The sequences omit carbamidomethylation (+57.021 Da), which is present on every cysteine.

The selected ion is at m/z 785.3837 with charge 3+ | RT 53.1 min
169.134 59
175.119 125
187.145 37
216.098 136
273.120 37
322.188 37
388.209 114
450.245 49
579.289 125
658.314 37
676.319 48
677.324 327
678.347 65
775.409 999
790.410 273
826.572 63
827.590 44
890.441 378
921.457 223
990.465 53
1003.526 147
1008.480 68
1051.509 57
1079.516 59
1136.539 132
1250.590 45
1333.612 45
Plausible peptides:
1) RLYEDIMSAGNTIDPVEQFR (near certain, 99%)
Elemental formula: C102H160N28O34S; Error: -3.4 ppm; Intensity explained: 92%; Backbone bonds with an ion: 15 of 19; Source protein: Peptidyl-dipeptidase DCP (CCNA_03816, A0A0H3CG38); Residues: 665-684; Taxon: Caulobacter vibrioides; Observed mass: 2353.129 Da; Residues whose order the peaks leave open: R1-D5
Peak annotations: 775.409: y6 | 890.441: y7 | 677.324: b5 | 790.410: b6 | 921.457: b7 | 1003.526: y8 | 216.098: int NT | 1136.539: b10 | 175.119: y1 | 579.289: y4 | 388.209: y6 2+ | 1008.480: b8 | 678.347: y5 | 1079.516: b9 | 990.465: b8-H2O | 450.245: y3 | 676.319: b12 2+ | 1333.612: b12-H2O | 1250.590: b11 | 322.188: y2 | 273.120: int GNT

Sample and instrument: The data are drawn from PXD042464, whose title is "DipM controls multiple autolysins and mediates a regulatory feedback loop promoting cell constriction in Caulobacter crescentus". The material is from Caulobacter vibrioides. Recorded for this sample: strain: NA1000 derivative; material: cells; extract: anti-FLAG co-immunoprecipitation after formaldehyde crosslinking. Cleavage enzyme: trypsin. MS instrument: Q Exactive Plus | fragmentation: HCD.